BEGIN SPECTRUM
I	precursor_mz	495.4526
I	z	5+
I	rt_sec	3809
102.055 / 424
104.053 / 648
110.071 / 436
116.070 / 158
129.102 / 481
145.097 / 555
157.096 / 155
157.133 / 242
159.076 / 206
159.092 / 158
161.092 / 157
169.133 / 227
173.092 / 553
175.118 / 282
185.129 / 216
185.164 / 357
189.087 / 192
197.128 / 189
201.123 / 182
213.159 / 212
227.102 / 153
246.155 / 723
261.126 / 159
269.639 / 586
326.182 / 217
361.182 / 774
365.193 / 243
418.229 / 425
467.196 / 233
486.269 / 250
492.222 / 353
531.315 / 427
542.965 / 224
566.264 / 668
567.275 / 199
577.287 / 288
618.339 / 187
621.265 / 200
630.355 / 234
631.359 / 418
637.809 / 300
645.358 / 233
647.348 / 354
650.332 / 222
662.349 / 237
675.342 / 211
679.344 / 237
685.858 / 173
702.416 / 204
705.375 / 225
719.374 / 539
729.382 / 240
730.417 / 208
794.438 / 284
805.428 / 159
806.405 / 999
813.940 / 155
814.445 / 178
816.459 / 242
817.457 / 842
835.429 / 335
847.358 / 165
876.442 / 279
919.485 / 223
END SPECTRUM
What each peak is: [(175.118, "y1 +R"), (246.155, "y2 +A"), (361.182, "y3 +D"), (492.222, "y4 +M"), (621.265, "y5 +E"), (847.358, "y7 +PE"), (645.358, "b11^2"), (813.940, "b14^2 +HLS"), (542.965, "b14^3"), (705.375, "b12-NH3^2"), (805.428, "b14-NH3^2"), (365.193, "int LNH"), (102.055, "immonium E"), (104.053, "immonium M"), (110.071, "immonium H"), (814.445, "b14^2 M+1")]
Possible identities: {"QNDRPRPVVLNHLSPEEMDAR": 0.90}
Modifications: none | Formula: C103H169N35O34S | Mass error: -1.0 ppm | Bond coverage: 7 of 20 | Precursor neutral mass: 2472.227 Da
Looks chimeric with: GSHNAVLSGMLAAEK [z=3] - y4 418.229, b5 467.196, y5 531.315, b6 566.264, y6 662.349, y7 719.374, y8 806.405, y9 919.485

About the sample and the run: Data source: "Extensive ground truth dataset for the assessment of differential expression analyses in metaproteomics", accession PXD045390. The proteins had been digested by trypsin. How were the spectra acquired? On Orbitrap Exploris 480, using HCD.